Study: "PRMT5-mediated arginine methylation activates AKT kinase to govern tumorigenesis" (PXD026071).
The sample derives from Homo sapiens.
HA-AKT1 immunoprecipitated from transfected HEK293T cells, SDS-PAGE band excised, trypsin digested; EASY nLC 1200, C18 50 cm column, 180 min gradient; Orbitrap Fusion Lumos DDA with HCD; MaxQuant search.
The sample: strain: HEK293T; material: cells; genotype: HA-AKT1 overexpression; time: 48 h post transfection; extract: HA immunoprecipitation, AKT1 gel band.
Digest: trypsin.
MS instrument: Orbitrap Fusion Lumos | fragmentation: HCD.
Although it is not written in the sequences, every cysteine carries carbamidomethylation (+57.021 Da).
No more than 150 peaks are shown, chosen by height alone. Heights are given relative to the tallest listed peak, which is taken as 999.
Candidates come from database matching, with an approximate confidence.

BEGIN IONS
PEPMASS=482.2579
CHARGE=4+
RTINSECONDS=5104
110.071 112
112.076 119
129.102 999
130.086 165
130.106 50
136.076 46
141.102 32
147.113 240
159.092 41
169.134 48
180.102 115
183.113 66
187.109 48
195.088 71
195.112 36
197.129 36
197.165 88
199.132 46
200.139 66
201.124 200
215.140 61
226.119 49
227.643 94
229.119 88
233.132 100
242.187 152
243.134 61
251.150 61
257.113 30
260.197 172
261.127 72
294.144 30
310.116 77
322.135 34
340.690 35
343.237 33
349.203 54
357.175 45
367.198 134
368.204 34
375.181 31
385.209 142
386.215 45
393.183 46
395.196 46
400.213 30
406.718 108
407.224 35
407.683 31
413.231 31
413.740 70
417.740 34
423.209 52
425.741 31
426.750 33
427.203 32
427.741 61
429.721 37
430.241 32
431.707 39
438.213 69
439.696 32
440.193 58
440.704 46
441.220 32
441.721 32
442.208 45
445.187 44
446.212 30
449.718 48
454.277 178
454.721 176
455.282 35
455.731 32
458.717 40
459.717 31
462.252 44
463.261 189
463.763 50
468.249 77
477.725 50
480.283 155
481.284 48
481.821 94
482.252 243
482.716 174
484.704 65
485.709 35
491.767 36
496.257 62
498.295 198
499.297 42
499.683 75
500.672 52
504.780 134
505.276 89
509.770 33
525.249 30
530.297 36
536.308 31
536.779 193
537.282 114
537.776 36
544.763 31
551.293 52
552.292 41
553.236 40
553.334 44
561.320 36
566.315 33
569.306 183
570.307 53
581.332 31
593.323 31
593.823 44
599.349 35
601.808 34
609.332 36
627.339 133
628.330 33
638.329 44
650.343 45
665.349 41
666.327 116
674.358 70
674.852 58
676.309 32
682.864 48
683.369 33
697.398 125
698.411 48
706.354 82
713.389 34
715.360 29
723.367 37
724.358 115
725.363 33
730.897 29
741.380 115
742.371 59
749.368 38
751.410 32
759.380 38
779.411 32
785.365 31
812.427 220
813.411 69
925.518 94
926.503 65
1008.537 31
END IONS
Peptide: (fo)-DIKLENLM(ox)LDKDGHIK (prob. 40%); alternatively (fo)-DLKLENLM(ox)LDKDGHIK (prob. 40%); alternatively DIK(fo)LENLM(ox)LDKDGHIK (prob. 5%)
Precursor neutral mass: 1925.002 Da
Labelled peaks (first sequence):
  110.071 Imm-H
  129.102 y1-H2O
  130.086 y1-NH3
  130.106 y1-H2O isotope
  147.113 y1
  195.088 internal GH
  199.132 y3^2
  215.140 internal LE-CO
  227.643 y4^2
  229.119 a2
  233.132 internal LM(ox)-CO
  242.187 y2-H2O
  243.134 internal LE
  251.150 internal HI
  257.113 b2
  260.197 y2
  261.127 internal LM(ox)
  310.116 internal DGH
  340.690 y6-NH3^2
  349.203 y6^2
  357.175 internal LEN
  367.198 b3-H2O
  368.204 b3-H2O isotope
  385.209 b3
  386.215 b3 isotope
  406.718 y7^2
  427.741 b7^2
  438.213 internal KDGH
  454.277 y4
  455.282 y4 isotope
  463.261 y8^2
  463.763 y8^2 isotope
  480.283 b4-H2O
  481.284 b4-H2O isotope
  498.295 b4
  499.297 b4 isotope
  504.780 y9-CH4SO^2
  536.779 y9^2
  537.282 y9^2 isotope
  551.293 y5-H2O
  561.320 y10-CH4SO^2
  569.306 y5
  570.307 y5 isotope
  593.323 y10^2
  593.823 y10^2 isotope
  609.332 b5-H2O
  627.339 b5
  650.343 y11^2
  697.398 y6
  706.354 y12-NH3^2
  713.389 a6
  723.367 b6-H2O
  724.358 b6-NH3
  725.363 b6-NH3 isotope
  741.380 b6
  812.427 y7
  925.518 y8